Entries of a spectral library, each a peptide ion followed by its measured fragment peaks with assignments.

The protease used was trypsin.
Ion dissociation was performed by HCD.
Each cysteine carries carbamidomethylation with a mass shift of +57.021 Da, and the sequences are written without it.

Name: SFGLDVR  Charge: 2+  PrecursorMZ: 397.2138
102.055 55
110.072 136
114.453 29
116.034 35
117.102 139
120.071 45
120.081 799 Imm-F
129.066 54
129.102 142
129.454 40
130.086 86
133.043 37
134.045 92
136.076 203
142.123 52
143.118 99
147.113 118
158.092 79 y1-NH3
159.091 42
162.091 78
173.128 75
175.119 298 y1
185.092 31
185.129 31
185.165 131
193.099 29
197.128 113
199.144 32
201.123 87
207.113 999 a2
213.086 29
213.160 31
215.139 122
225.124 49
227.139 95
231.114 42
232.113 49
233.163 47
235.107 92 b2
243.079 47
249.159 51
257.160 90 y2-NH3
260.106 45
261.158 57
274.187 871 y2
274.222 37
284.160 191
286.139 51 internal GLD
288.201 32
289.132 30
292.128 52 b3
293.021 29
298.171 33
301.295 30
303.312 31
308.160 43
316.166 52
340.144 34
352.170 38
387.271 83
389.214 79 y3
403.230 61
419.239 107
435.122 29
453.224 64
462.240 34
502.301 52 y4
516.314 31
517.308 28
534.338 334
550.300 138
559.319 647 y5
582.269 238
629.396 35
681.343 52
694.371 286
696.392 39
767.931 27
Chance of being right: 0.95

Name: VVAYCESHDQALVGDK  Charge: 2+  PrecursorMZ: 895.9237
100.785 146
101.072 243 Imm-Q
129.102 329 y1-H2O
129.457 141
136.076 204 Imm-Y
147.113 362 y1
171.149 681 a2
178.053 137
189.087 239
199.144 823 b2
201.122 214
207.584 126
219.134 370
270.148 244
270.181 686 b3
291.043 133
303.327 234
319.161 999 y3
338.182 133
405.245 217
418.227 609 y4
469.732 246
519.268 187
531.313 234 y5
595.264 185
679.804 336 y12^2+
696.301 158
697.310 185
761.334 647 y13^2+
791.386 200
796.853 951 y14^2+
809.386 244
810.387 327
845.432 430 y8
846.408 164
877.430 265
878.422 190
921.418 167
937.449 694
982.507 364 y9
991.350 166
1036.517 428
1037.521 664
1062.410 188
1069.528 370 y10
1124.534 221
1198.566 275 y11
1260.533 399 b11
1341.651 373
1342.676 570
1343.665 600
1358.586 514 y12
1373.607 401 b12
1446.522 185
1472.662 186 b13
1521.657 205 y13
1592.695 266 y14
Chance of being right: 0.99

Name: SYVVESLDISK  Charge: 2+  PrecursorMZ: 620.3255
110.071 27
120.081 105
129.102 69 y1-H2O
130.086 26 y1-NH3
131.118 23
136.076 100 Imm-Y
143.118 267
144.077 23
147.112 71 y1
157.134 32
159.076 27
166.086 35
171.113 397
171.148 115
172.071 192
173.128 61
175.119 23
178.086 24
185.128 50
187.071 23
187.108 45
199.144 61
200.138 46
201.123 129
218.150 25
223.107 999 a2
228.134 279
229.118 89
234.145 95 y2
235.144 25
239.175 84
240.133 21
251.102 674 b2
261.157 57
271.140 38
274.120 47
284.196 172
285.155 80
286.140 128
299.170 69
302.113 85
303.097 36
305.150 24
312.155 28
316.150 85 internal VES
319.139 176
320.123 217
325.151 24
327.166 23
337.150 379
342.175 116
347.228 93 y3
350.171 208 b3
353.217 66
356.190 33
360.227 33
370.244 29
375.203 32
381.213 107
387.201 95 y7-H2O^2+
398.240 107
410.240 29
415.204 28
427.180 38
428.261 50
429.231 28 internal VESL
432.222 168
433.207 232
438.234 58
445.190 64 internal ESLD
450.235 99
455.260 65
462.256 82 y4
499.300 79
504.245 64
521.270 27
526.251 22
544.259 69
558.274 26
575.339 53 y5
602.331 88
603.312 93
612.384 114
623.333 31
643.329 39
657.345 26
662.372 176 y6
694.372 29
773.403 69 y7-H2O
782.484 36
791.413 350 y7
795.421 50
882.454 77
890.481 436 y8
897.510 27
953.491 32
989.549 265 y9
1012.540 39
1068.523 60
1127.557 25
Chance of being right: 0.99